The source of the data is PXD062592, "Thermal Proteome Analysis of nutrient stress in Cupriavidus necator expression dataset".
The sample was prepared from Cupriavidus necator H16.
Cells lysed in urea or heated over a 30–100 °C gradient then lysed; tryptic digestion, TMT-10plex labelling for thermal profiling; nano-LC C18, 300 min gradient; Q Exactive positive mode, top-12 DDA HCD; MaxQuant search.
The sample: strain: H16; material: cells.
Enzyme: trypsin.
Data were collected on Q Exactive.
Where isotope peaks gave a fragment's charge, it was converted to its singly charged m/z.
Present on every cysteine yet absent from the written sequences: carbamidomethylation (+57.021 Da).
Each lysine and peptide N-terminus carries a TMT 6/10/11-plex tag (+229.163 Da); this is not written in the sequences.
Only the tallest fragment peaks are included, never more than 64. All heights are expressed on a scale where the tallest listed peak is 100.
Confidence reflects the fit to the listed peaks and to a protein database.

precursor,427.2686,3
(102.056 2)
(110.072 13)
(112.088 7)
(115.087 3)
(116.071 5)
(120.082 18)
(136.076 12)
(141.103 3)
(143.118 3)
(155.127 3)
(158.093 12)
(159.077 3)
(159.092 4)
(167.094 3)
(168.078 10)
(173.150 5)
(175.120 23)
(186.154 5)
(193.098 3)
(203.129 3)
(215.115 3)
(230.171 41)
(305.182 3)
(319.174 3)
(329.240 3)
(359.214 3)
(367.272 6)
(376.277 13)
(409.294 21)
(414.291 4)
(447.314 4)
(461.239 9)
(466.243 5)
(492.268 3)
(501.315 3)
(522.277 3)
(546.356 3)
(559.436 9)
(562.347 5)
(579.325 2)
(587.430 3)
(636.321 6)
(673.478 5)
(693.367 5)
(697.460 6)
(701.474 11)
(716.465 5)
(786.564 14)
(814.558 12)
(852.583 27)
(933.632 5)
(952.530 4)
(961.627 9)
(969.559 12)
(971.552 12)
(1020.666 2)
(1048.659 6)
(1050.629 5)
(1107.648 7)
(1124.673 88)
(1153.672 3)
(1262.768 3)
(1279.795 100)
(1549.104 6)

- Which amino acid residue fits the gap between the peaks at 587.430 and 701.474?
  The separation is 114.044, consistent with asparagine (N) at residue mass 114.043.

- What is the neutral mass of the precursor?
  Computed: 1278.784 Da. Method: (m/z − 1.00728) × 3.

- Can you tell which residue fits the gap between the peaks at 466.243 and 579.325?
  Spacing 113.082 -> leucine or isoleucine (L/I), residue mass 113.084.

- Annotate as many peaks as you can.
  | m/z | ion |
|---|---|
| 112.088 | imm(R-NH3) |
| 120.082 | imm(F) |
| 158.093 | y1-NH3 |
| 175.120 | y1 |
| 215.115 | y2-NH3 |
| 230.171 | intact tag |
| 319.174 | y3 |
| 466.243 | y4 |
| 559.436 | a1 |
| 579.325 | y5 |
| 587.430 | b1 |
| 673.478 | a2 |
| 693.367 | y6 |
| 701.474 | b2 |
| 786.564 | a3 |
| 814.558 | b3 |
| 933.632 | a4 |
| 961.627 | b4 |
| 1020.666 | a5 |
| 1048.659 | b5 |
| 1279.795 | parent |

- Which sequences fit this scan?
  KNIFSGR (almost certain, 99%)

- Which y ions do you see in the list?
  y1, y3, y4, y5 and y6.

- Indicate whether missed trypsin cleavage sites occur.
  Missed cleavage count: 1; located after K1.

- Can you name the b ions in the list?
  b1, b2, b3, b4 and b5.

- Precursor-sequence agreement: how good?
  Computed m/z 427.2677, giving +2.0 ppm error.